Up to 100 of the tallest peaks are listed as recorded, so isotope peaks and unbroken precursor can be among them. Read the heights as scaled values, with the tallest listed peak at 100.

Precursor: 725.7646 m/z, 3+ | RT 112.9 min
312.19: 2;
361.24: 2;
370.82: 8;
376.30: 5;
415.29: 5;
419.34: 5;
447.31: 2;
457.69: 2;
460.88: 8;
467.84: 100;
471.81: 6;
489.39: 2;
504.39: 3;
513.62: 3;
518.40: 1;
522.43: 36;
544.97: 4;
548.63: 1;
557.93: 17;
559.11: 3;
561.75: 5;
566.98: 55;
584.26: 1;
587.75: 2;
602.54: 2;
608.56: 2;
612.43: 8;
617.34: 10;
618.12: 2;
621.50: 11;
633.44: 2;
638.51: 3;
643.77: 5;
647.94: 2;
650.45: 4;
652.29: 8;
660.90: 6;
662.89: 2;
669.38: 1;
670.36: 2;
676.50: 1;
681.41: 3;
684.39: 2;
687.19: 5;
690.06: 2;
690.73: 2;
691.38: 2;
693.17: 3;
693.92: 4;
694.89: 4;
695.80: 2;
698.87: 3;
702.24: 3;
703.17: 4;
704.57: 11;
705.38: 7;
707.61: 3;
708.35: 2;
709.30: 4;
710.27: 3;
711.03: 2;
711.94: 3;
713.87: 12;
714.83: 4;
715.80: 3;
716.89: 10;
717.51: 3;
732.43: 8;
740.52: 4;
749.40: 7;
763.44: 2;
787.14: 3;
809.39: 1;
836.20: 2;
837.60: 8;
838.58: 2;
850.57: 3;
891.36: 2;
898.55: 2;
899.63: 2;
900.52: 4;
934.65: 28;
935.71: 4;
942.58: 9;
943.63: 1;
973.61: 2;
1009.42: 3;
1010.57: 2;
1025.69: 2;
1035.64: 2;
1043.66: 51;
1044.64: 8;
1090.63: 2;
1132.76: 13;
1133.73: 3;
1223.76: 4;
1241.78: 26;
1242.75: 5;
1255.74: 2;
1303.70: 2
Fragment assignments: 376.30 = y1+ +K[TMT6plex] | 447.31 = y2+ +A | 740.52 = y5+ +PPV | 370.82 = y5++ | 837.60 = y6+ +P | 419.34 = y6++ | 934.65 = y7+ +P | 467.84 = y7++ | 1035.64 = y8+ +T | 1132.76 = y9+ +P | 566.98 = y9++ | 617.34 = y10++ +T | 732.43 = b5+ | 942.58 = b7+ +PL | 1043.66 = b8+ +T | 522.43 = b8++ | 1241.78 = b10+ +PT | 621.50 = b10++ | 900.52 = b16++ | 557.93 = y9-H2O++ | 1223.76 = b10-H2O+ | 489.39 = a3+ | 838.58 = y6+ isotope | 935.71 = y7+ isotope | 943.63 = b7+ isotope | 1044.64 = b8+ isotope | 1133.73 = y9+ isotope | 1242.75 = b10+ isotope
Candidates, best first:
1. [TMT6plex]-VTSTNPLTPTPPPPVAK[TMT6plex] (prob. 0.99)
Chemical formula: C94[13C]8H169N21[15N]2O28
Theoretical neutral mass: 2174.2717 Da
Intensity explained: 64%
Backbone bonds with an ion: 9 of 16
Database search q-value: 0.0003
Source protein: Arf-GAP with SH3 domain, ANK repeat and PH domain-containing protein 2 (ASAP2, O43150)
Measured neutral mass: 2174.272 Da

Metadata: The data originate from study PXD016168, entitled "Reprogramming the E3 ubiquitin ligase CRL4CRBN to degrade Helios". The sample is from Homo sapiens. Conditions of this sample: run type: fraction series; strain: Jurkat; material: cells; health: T-cell acute lymphoblastic leukemia cell line; time: 4 hours; tmt channels: vehicle (DMSO) x3, ALV1 1 µM, ALV2 1 µM; fraction: 10. Proteolysis: trypsin. Instrument = Orbitrap Fusion Lumos; fragmentation = CID. The fragment scans are low resolution (about ±0.5 m/z).